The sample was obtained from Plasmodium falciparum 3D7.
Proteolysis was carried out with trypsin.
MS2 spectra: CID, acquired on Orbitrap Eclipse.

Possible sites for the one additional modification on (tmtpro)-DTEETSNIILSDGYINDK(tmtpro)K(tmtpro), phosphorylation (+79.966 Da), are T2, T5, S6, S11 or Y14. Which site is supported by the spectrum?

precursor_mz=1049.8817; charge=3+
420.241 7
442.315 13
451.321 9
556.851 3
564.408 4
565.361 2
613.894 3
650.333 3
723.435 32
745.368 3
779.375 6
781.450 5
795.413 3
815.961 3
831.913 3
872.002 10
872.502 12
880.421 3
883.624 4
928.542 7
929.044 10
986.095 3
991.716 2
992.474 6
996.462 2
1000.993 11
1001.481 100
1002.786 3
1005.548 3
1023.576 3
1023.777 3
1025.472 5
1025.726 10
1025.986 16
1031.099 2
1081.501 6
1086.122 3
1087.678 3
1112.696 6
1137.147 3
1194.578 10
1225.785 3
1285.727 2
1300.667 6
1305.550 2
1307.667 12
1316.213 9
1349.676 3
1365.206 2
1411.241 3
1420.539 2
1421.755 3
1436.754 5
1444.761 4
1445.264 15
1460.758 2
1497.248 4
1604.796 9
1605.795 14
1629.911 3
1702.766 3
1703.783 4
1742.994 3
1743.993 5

The site is S11: (tmtpro)-DTEETSNIILS(ph)DGYINDK(tmtpro)K(tmtpro). What is seen for y7^2 at 723.435 and b12 at 1702.766 fits S11 and does not fit Y14. The site that agrees with b7 at 1081.501, b8 at 1194.578 and b9 at 1307.667 is S11 and not S6. A modification at S11 accounts for b7 at 1081.501, b8 at 1194.578 and b9 at 1307.667, whereas one at T5 does not.

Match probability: 0.99
Assigned peaks: 420.241 -> b1; 442.315 -> y2^2; 451.321 -> y1; 556.851 -> y4^2; 650.333 -> b3; 723.435 -> y7^2; 779.375 -> b4; 872.002 -> y10-98^2; 872.502 -> y10-98^2 isotope; 880.421 -> b5; 883.624 -> y2; 928.542 -> y11-98^2; 929.044 -> y11-98^2 isotope; 1081.501 -> b7; 1112.696 -> y4; 1194.578 -> b8; 1225.785 -> y5; 1307.667 -> b9; 1604.796 -> b12-98; 1605.795 -> b12-98 isotope; 1629.911 -> y9-98; 1702.766 -> b12; 1703.783 -> b12 isotope; 1742.994 -> y10-98; 1743.993 -> y10-98 isotope